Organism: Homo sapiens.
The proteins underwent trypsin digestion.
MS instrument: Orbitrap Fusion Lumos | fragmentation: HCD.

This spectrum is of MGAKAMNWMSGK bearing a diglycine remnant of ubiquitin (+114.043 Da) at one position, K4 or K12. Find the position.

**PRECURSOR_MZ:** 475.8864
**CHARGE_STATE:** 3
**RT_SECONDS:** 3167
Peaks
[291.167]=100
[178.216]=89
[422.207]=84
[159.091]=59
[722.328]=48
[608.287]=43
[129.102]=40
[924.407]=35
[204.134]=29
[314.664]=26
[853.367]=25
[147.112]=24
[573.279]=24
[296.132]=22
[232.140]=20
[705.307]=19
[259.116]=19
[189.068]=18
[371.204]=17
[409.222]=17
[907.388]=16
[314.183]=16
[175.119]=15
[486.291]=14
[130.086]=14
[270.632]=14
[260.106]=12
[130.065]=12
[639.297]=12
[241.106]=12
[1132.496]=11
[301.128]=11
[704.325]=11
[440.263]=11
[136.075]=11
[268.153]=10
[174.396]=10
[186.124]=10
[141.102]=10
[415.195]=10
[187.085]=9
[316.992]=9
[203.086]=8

Compatible with y3+ at 291.167, y4+ at 422.207 and y5+ at 608.287: K4. Not compatible: K12. With the modification at K4, the peptide reads MGAK[GG]AMNWMSGK.

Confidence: 99%
Annotated peaks: 147.112 = y1+ +K, 204.134 = y2+ +G, 291.167 = y3+ +S, 422.207 = y4+ +M, 608.287 = y5+ +W, 722.328 = y6+ +N, 853.367 = y7+ +M, 924.407 = y8+ +A, 189.068 = b2+ +MG, 260.106 = b3+ +A, 573.279 = b5+ +K[GG]A, 704.325 = b6+ +M, 129.102 = y1-H2O+, 130.086 = y1-NH3+, 186.124 = y2-H2O+, 296.132 = y5-NH3++, 705.307 = y6-NH3+, 907.388 = y8-NH3+, 639.297 = y11-NH3++, 203.086 = int. AM, 301.128 = int. NW, 314.183 = int. AK[GG], 371.204 = int. GAK[GG], 159.091 = immonium W